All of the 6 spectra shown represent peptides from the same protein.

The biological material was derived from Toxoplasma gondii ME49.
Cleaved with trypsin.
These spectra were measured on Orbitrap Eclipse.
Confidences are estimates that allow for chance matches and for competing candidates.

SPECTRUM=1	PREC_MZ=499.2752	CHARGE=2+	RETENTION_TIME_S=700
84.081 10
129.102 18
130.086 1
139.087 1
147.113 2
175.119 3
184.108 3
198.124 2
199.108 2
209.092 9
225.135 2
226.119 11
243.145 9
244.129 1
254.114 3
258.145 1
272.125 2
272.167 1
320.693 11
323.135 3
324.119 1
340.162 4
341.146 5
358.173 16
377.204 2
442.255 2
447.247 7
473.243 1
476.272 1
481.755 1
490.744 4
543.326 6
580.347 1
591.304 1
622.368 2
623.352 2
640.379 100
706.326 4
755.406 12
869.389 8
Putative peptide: NKDPPTAVR
Estimated probability: 0.99
What each peak is: imm. K-NH3 84.081; y1 175.119; internal PT 199.108; b2-H2O 225.135; b2-NH3 226.119; b2 243.145; internal KD 244.129; y5²⁺ 272.167; y6²⁺ 320.693; b3-H2O 340.162; b3-NH3 341.146; b3 358.173; y8²⁺ 442.255; y5 543.326; y6-H2O 622.368; y6-NH3 623.352; y6 640.379; y7 755.406

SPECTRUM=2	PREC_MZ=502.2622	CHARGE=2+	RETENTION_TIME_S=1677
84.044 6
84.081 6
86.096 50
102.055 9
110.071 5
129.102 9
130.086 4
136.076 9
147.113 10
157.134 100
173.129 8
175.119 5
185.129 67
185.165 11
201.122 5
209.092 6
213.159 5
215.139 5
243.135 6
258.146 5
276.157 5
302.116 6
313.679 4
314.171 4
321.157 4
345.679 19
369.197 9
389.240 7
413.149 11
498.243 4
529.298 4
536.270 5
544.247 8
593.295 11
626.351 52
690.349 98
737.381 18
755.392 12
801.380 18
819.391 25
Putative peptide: ALEPGM[Oxidation]LEK
Estimated probability: 0.99
What each peak is: imm. E-H2O 84.044; imm. K-NH3 84.081; imm. L/I 86.096; imm. E 102.055; y1-H2O 129.102; y1-NH3 130.086; y1 147.113; a2 157.134; b2 185.129; internal LE-CO 215.139; internal LE 243.135; y2-H2O 258.146; y2 276.157; internal PGM[Oxidation] 302.116; y6-CH4SO²⁺ 313.679; b3 314.171; y6²⁺ 345.679; y3 389.240; y5-CH4SO 529.298; y4 536.270; internal PGM[Oxidation]LE 544.247; y5 593.295; y6-CH4SO 626.351; y6 690.349; y7-CH4SO 755.392; y7-H2O 801.380; y7 819.391

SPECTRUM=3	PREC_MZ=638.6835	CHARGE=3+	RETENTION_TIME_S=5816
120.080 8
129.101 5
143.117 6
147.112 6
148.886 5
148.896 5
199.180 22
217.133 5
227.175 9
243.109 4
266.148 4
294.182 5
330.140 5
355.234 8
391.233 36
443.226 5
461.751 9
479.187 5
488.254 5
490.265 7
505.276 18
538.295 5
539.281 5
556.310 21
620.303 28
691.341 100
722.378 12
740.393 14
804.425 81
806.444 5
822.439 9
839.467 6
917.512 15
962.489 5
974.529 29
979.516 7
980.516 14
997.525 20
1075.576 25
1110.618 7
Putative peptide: LLQNSPSVTGLLADNPFK
Estimated probability: 0.99
What each peak is: imm. F 120.080; y1-H2O 129.101; y1 147.112; a2 199.180; b2 227.175; internal QN 243.109; y2 294.182; internal QNS 330.140; b3 355.234; y3 391.233; internal LQNS 443.226; y4-NH3 488.254; y4 505.276; y10²⁺ 538.295; b5-NH3 539.281; b5 556.310; y5 620.303; y6 691.341; b7-H2O 722.378; b7 740.393; y7 804.425; b8-NH3 822.439; b8 839.467; y8 917.512; y9 974.529; b10-H2O 979.516; b10 997.525; y10 1075.576; b11 1110.618

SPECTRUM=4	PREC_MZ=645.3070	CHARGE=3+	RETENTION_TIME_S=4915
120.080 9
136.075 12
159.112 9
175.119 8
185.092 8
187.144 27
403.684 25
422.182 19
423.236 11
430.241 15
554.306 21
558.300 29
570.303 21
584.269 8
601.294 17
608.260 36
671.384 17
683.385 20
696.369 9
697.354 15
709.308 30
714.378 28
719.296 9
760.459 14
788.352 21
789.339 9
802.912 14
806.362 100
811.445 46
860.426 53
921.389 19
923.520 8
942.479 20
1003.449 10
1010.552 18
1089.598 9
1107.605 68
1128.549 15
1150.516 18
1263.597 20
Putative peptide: SVVHFLQMADPTWSC[Carbamidomethyl]R
Estimated probability: 0.99
What each peak is: imm. F 120.080; a2 159.112; y1 175.119; y6²⁺ 403.684; y3 422.182; b4 423.236; b5 570.303; y4 608.260; b6 683.385; y5 709.308; y6-H2O 788.352; y6-NH3 789.339; y6 806.362; b7 811.445; y7 921.389; b8 942.479; b10 1128.549

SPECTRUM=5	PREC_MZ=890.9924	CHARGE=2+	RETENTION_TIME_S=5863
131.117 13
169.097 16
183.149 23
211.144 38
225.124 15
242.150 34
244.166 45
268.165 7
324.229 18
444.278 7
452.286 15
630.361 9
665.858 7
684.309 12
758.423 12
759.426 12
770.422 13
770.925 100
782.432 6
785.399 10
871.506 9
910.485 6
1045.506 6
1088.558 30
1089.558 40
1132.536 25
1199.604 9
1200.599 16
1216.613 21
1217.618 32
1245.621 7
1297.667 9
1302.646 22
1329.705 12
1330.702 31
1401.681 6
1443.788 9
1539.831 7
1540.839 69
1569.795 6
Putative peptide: LQPLLQGC[Carbamidomethyl]LGAWSLPK
Estimated probability: 0.99
What each peak is: b2-NH3 225.124; b2 242.150; y2 244.166; internal PLL 324.229; y4 444.278; b4 452.286; y5 630.361; y7 758.423; y14²⁺ 770.422; y8 871.506; b8 910.485; y10 1088.558; y10 13C 1089.558; y11 1216.613; y12 1329.705; y14 1539.831

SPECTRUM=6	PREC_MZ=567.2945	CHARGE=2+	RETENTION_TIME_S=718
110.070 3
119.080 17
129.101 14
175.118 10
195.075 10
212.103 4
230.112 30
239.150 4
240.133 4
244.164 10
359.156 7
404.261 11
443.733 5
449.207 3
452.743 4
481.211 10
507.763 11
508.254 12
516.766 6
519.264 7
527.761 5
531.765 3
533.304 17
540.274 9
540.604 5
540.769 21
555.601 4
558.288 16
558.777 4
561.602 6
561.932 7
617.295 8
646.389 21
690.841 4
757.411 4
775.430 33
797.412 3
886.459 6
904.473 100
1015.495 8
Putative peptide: TQEELETKR
Estimated probability: 0.99
What each peak is: y1 175.118; b2-H2O 212.103; b2 230.112; b3 359.156; y3 404.261; y7-H2O²⁺ 443.733; y7²⁺ 452.743; y8-H2O²⁺ 507.763; y8-NH3²⁺ 508.254; y8²⁺ 516.766; y4 533.304; precursor-H2O²⁺ 558.288; precursor-NH3²⁺ 558.777; y5 646.389; y6 775.430; y7-H2O 886.459; y7 904.473; y8-NH3 1015.495

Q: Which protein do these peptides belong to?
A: Rhoptry protein, putative (TGME49_315210, S8G2G8).

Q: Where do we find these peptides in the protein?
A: SVVHFLQMADPTWSCR (46-61), ALEPGMLEK (66-74), LQPLLQGCLGAWSLPK (369-384), LLQNSPSVTGLLADNPFK (712-729), NKDPPTAVR (730-738), TQEELETKR (834-842).

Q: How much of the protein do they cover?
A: 77 of 1010 amino acid residues (8%).